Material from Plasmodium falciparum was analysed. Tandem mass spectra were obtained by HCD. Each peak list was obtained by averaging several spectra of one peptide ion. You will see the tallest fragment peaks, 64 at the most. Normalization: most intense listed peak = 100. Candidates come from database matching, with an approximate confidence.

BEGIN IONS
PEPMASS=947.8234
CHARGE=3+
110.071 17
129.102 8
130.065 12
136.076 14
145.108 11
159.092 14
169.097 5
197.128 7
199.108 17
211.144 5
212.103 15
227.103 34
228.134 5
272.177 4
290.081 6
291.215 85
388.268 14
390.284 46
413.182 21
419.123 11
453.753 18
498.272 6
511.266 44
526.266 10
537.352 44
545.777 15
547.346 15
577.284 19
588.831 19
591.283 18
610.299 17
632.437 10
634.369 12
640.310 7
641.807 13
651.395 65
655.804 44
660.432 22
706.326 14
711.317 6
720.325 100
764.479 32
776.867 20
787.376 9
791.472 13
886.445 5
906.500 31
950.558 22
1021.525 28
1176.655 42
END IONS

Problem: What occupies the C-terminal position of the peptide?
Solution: That is lysine (K).

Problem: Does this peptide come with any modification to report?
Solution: Yes, the peptide bears an iTRAQ 4-plex tag on the N-terminus, carbamidomethylation on C8 and an iTRAQ 4-plex tag on K20.

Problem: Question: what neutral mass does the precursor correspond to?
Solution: Evaluating 3 × (m/z − 1.00728) gives 2840.448 Da.

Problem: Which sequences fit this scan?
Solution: (itraq4)-RVFIMDDC(cam)EEIIPEWLNFVK(itraq4)
How sure: high

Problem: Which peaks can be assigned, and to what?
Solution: y(1) (291.215) | y(2) (390.284) | y(3) (537.352) | y(4) (651.395) | y(5) (764.479) | y(6) (950.558) | y(8) (1176.655) | y(8)++ (588.831) | b(3) (547.346) | b(4) (660.432) | b(5) (791.472) | b(6) (906.500) | b(6)++ (453.753) | b(7) (1021.525) | b(7)++ (511.266) | b(8)++ (591.283) | b(9)++ (655.804) | b(10)++ (720.325) | b(11)++ (776.867) | y(4)-NH3 (634.369) | b(10)-H2O++ (711.317) | a(4) (632.437) | PE-CO internal (199.108) | IP internal (211.144) | PE internal (227.103) | LN internal (228.134) | C(cam)E internal (290.081) | PEW internal (413.182) | C(cam)EE internal (419.123) | IPEW internal (526.266) | PEWLN internal (640.310) | PEWLNF internal (787.376) | imm(W) (159.092) | whole tag (145.108)

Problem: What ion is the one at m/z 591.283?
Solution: m/z 591.283 corresponds to b(8)++, i.e. the first 8 residues (RVFIMDDC), charge 2+.

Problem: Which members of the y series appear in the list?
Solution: y1, y2, y3, y4, y5, y6 and y8.

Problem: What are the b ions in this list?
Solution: b3, b4, b5, b6, b7, b8, b9, b10 and b11.